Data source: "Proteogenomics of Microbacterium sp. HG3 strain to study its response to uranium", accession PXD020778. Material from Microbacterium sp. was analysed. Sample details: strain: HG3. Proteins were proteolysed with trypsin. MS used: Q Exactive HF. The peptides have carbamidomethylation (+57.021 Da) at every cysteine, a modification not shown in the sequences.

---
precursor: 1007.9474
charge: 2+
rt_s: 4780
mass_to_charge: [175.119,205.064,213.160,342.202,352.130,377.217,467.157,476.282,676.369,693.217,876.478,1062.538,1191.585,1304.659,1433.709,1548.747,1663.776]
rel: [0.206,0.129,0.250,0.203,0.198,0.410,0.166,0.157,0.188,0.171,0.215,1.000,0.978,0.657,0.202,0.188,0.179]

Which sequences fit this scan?
M[+15.9949]GFDDELEGESLAEVTTR
ID confidence: confident, 99%
Other possibilities: none close

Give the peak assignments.
y1 at 175.119, y3 at 377.217, y4 at 476.282, y6 at 676.369, y8 at 876.478, y10 at 1062.538, y11 at 1191.585, y12 at 1304.659, y13 at 1433.709, y14 at 1548.747, y15 at 1663.776, b2 at 205.064, b3 at 352.130, b4 at 467.157, b6-H2O at 693.217